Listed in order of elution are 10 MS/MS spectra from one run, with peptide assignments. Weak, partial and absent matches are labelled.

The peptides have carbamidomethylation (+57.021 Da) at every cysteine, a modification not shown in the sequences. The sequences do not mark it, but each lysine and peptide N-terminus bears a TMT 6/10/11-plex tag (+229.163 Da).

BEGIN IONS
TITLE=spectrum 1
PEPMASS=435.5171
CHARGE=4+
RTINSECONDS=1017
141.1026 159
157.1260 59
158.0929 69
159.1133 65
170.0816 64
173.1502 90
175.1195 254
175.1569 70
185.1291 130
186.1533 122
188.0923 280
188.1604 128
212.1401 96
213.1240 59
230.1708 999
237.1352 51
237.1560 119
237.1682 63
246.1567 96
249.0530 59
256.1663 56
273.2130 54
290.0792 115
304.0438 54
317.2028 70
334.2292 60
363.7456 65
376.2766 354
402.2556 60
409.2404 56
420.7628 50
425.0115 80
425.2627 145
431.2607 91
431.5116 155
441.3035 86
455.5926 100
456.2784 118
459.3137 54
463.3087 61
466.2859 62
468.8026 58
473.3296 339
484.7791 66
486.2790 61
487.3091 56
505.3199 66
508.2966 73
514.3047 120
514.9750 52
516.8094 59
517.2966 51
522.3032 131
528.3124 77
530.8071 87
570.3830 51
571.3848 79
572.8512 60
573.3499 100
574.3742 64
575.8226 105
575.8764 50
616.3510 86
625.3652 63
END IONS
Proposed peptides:
1. SRPETGRPRPK - toss-up, 55%
Peaks accounted for: y1 (376.2766) | y2 (473.3296) | y2(2+) (237.1682) | y4(2+) (363.7456) | b1 (317.2028) | b2(2+) (237.1560) | y9-NH3(2+) (625.3652) | b2-NH3 (456.2784) | prec-NH3(4+) (431.2607) | whole tag (230.1708) | prec-NH3(4+) iso1 (431.5116)

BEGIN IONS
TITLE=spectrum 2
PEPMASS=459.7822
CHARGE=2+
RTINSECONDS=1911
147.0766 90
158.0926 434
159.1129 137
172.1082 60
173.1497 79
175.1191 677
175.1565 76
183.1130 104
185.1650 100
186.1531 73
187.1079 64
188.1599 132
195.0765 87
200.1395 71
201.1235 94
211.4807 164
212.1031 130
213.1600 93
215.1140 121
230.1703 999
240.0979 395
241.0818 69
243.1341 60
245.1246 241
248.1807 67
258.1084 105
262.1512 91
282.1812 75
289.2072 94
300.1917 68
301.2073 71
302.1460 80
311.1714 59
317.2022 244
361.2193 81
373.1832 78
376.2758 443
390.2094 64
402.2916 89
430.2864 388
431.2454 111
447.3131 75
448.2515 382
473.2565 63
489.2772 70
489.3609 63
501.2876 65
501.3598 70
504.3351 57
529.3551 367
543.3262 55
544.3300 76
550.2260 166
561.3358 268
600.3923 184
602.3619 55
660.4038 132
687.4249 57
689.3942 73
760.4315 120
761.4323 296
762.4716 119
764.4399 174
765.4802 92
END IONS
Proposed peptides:
1. SLVASGR - very likely, 85%
Peaks accounted for: y1 (175.1191) | y4 (390.2094) | y5 (489.2772) | y6 (602.3619) | b1 (317.2022) | b2 (430.2864) | b3 (529.3551) | b4 (600.3923) | b5 (687.4249) | y1-NH3 (158.0926) | y2-NH3 (215.1140) | y3-NH3 (302.1460) | y4-NH3 (373.1832) | a1 (289.2072) | a2 (402.2916) | a3 (501.3598) | whole tag (230.1703)

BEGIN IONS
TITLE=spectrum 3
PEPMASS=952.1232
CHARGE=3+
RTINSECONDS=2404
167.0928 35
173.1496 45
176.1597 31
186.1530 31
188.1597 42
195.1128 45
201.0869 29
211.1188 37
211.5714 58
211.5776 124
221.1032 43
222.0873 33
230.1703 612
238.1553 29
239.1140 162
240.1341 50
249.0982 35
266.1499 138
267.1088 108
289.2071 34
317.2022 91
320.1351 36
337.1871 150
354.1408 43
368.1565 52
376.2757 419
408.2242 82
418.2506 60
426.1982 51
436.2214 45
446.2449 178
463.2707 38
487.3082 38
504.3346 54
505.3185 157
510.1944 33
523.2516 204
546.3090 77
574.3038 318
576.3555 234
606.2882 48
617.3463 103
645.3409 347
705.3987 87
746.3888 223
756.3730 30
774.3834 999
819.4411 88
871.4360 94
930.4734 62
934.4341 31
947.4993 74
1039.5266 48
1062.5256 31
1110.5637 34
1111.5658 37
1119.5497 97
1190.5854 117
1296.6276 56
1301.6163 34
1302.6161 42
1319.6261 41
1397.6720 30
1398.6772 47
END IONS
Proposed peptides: no peptide assigned
Part of the spectrum fits: SEQAEPPAAADTHEAGDQNEAEK [z=3] - y1 (376.2757) | b2 (446.2449) | y2 (505.3185) | b3 (574.3038) | y3 (576.3555) | b4 (645.3409) | y4 (705.3987) | b5 (774.3834) | y5 (819.4411) | b6 (871.4360) | y6 (947.4993) | b8 (1039.5266) | y7 (1062.5256) | b9 (1110.5637) | y8 (1119.5497) | y9 (1190.5854) | b11 (1296.6276) | y10 (1319.6261) | b12 (1397.6720)

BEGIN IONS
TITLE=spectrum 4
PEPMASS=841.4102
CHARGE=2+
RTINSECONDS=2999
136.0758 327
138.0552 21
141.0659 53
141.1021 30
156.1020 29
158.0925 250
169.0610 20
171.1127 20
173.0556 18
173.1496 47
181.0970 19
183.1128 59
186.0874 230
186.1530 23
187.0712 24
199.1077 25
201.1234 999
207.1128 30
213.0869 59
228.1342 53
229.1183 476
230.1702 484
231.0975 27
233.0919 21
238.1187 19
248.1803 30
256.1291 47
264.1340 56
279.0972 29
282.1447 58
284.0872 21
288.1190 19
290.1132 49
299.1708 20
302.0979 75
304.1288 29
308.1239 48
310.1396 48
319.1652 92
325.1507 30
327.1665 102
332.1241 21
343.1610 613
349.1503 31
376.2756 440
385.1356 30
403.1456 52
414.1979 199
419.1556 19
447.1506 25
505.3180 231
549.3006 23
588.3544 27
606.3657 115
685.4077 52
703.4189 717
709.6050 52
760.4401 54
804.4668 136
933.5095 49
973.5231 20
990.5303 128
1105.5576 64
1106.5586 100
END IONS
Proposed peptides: unassigned

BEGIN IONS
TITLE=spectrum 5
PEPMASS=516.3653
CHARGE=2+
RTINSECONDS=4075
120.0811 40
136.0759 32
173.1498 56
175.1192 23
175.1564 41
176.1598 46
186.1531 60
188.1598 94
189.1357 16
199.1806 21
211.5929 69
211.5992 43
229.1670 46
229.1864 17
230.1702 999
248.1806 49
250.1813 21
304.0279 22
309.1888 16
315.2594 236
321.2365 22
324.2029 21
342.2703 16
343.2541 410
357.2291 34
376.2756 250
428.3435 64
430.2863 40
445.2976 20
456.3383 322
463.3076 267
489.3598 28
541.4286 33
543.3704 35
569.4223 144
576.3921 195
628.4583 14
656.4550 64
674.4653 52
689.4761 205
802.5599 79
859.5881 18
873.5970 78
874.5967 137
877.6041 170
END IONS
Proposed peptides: no reliable match

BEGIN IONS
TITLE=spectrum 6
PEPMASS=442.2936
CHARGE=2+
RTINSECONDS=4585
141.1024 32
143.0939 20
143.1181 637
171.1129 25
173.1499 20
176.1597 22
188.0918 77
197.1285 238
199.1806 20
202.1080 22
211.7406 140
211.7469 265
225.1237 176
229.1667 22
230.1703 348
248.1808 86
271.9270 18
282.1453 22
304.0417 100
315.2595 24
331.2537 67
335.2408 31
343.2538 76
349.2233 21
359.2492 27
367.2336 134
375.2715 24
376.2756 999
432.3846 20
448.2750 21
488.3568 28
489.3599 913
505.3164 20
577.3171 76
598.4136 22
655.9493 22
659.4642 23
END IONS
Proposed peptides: no peptide assigned

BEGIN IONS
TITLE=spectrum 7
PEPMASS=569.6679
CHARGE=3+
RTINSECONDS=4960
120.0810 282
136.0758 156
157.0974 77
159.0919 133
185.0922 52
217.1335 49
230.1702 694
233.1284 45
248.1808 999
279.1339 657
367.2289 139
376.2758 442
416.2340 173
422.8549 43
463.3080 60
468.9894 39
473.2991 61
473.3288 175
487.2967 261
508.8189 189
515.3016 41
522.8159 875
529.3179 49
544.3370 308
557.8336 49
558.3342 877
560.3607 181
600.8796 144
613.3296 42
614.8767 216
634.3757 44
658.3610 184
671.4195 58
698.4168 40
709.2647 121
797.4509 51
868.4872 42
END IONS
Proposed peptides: no reliable match

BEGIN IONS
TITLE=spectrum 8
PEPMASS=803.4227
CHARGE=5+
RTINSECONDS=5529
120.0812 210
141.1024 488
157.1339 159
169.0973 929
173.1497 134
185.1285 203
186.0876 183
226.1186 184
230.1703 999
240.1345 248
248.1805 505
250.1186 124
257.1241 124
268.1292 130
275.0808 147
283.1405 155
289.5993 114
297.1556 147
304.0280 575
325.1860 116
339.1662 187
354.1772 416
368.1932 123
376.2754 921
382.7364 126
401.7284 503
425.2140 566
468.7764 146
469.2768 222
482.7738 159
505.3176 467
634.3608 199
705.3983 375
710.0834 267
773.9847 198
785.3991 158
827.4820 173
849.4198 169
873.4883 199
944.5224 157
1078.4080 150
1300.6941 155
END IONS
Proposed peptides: unassigned

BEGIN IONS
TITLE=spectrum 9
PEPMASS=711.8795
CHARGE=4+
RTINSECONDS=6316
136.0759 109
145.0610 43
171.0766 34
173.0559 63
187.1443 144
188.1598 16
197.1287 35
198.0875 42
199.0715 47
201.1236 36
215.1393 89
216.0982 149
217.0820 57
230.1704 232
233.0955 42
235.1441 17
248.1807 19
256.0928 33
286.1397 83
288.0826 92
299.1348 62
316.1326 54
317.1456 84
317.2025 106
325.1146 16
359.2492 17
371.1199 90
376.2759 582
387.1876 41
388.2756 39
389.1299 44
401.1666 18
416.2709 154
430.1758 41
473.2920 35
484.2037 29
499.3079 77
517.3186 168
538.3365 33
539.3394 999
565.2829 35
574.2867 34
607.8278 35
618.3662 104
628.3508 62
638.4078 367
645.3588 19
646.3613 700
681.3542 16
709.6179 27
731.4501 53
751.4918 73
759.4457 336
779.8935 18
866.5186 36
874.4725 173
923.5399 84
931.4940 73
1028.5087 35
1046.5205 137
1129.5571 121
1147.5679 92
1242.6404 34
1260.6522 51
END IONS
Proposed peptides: not identified

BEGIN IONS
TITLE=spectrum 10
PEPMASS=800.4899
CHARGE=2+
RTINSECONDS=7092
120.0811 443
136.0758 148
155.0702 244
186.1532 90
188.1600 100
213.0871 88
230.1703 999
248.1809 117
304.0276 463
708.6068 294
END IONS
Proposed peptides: not identified

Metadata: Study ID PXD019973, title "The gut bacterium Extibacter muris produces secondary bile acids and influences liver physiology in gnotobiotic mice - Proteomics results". The sample comes from Mus musculus. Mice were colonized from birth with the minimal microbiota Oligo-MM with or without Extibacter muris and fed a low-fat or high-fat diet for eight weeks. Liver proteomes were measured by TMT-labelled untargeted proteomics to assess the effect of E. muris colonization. Digested with trypsin. Instrument for these spectra: Q Exactive HF.